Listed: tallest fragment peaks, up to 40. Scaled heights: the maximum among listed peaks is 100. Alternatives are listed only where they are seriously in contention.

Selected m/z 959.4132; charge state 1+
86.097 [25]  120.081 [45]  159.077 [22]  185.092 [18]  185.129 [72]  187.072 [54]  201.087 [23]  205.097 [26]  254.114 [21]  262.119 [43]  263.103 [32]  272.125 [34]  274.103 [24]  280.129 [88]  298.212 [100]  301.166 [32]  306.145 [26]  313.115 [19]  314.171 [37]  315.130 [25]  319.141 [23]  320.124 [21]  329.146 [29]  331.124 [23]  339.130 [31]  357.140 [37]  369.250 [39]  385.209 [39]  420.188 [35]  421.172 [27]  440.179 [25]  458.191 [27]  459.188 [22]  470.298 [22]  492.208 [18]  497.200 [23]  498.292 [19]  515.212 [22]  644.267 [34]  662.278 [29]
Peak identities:
  280.129 y2
  187.072 b2
  274.103 b3
  262.119 y2-H2O
  357.140 b4-H2O
  458.191 b5-H2O
  515.212 b6-H2O
  662.278 b7-H2O
  159.077 a2
  306.145 internal-TGF
  319.141 internal-GFN
  420.188 internal-TGFN
  120.081 immonium F
Candidate: GESTTGFNF
Chance of being right: 0.90
Error: +2.8 ppm
Bonds covered: 3 of 8
From protein: E3 SUMO-protein ligase RanBP2 (RANBP2, P49792)
Location: 2261-2269
Precursor neutral mass: 958.406 Da
Residues the ladder does not order: G1-E2, T4-F7, N8-F9

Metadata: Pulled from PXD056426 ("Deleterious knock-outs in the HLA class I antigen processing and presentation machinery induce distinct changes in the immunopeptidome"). Source organism: Homo sapiens. Sample conditions: strain: HAP1; material: cultured cells; extract: HLA class I immunopeptides (W6/32 immunoprecipitation). The peptides were not produced by a protease digestion step. MS instrument: Q Exactive HF | fragmentation: HCD.